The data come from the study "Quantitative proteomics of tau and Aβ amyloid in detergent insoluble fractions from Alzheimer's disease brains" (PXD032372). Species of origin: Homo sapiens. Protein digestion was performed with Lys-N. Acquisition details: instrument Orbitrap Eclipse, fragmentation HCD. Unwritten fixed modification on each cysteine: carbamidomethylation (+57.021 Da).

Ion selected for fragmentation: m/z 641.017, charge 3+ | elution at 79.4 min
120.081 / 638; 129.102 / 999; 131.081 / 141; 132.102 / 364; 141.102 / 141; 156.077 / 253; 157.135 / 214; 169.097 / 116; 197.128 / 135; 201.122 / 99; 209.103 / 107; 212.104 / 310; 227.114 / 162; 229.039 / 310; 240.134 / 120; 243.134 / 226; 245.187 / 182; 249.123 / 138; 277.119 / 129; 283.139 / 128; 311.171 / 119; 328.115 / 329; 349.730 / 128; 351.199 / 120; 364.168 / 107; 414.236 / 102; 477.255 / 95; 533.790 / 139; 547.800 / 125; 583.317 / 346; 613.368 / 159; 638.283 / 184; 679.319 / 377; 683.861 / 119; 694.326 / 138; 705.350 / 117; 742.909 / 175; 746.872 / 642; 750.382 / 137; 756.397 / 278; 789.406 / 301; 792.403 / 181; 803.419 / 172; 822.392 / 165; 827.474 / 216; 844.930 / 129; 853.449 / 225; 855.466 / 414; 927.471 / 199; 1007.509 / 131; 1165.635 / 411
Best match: KREEAAAVPAAAPDDLALL (good, 90%)
Elemental formula: C84H141N23O28
Share of listed intensity explained: 33%
Cleavages seen: 8 of 18
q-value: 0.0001
Protein match: Protein LYRIC (MTDH, Q86UE4)
Taxon: Homo sapiens
Precursor neutral mass: 1920.029 Da
Residues the ladder does not order: K1-A7, P9-A11, P13-D15
Fragment assignments: 132.10 (y1+ +L), 245.19 (y2+ +L), 756.40 (b7+), 855.47 (b8+ +V), 547.80 (b11++ +PAA), 1165.64 (b12+ +A), 583.32 (b12++), 746.87 (b15++ +PDD), 803.42 (b16++ +L), 827.47 (a8+), 240.13 (int PAA), 311.17 (int PAAA), 328.12 (int PDD)